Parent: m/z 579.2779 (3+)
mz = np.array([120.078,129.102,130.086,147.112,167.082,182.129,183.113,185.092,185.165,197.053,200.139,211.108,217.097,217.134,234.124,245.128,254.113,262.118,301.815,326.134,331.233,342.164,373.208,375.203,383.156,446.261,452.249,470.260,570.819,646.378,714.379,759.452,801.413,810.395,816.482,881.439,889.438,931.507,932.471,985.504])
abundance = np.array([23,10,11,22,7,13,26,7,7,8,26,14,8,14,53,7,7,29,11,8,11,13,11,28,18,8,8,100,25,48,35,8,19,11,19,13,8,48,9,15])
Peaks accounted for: 470.260: y4+; 234.124: a2+; 714.379: y6+; 262.118: b2+; 375.203: b3+; 120.078: F immonium; 147.112: y1+; 801.413: y7+; 985.504: y9+; 217.134: int PF-CO; 373.208: y3+; 130.086: y1-NH3+; 129.102: y1-H2O+; 452.249: y4-H2O+; 167.082: int PS-H2O; 245.128: int PF; 185.092: int PS
Best hit: NFISSSDPSSPFPPEK
Reliability: secure, 99%
Also possible: -
PTMs: none | Formula: C78H114N18O27 | Precursor error: +1.0 ppm | Share of listed intensity explained: 52% | Cleavages seen: 8 of 15 | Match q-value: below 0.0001 | From protein: Glutathione S-transferase omega-like 2 (SMACR_01776, A0A8S9A670) | Taxon: Sordaria macrospora | Observed mass: 1734.812 Da | Residues whose order the peaks leave open: N1-F2, S4-D7, P8-S9, P11-F12, P14-E15
Looks chimeric with: QVDGLSLDAIK (2+), giving 331.233: y3+; 446.261: y4+; 646.378: y6+; 816.482: y8+; 931.507: y9+

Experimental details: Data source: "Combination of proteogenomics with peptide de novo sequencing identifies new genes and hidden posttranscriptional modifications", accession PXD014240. Sample from Sordaria macrospora. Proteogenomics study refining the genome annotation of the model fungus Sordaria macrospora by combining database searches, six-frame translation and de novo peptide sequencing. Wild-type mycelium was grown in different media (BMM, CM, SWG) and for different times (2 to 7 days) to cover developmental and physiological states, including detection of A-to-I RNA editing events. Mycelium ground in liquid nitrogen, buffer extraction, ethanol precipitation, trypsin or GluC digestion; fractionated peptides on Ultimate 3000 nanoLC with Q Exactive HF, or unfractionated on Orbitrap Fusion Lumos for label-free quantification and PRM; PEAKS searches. Sample details: strain: R19027 (wild type); genotype: wild type; genome: PRJNA391581; material: mycelium; time: 7 days; medium: BMM liquid medium; method: trypsin digestion, pH 8. Enzymatic digestion was performed using trypsin.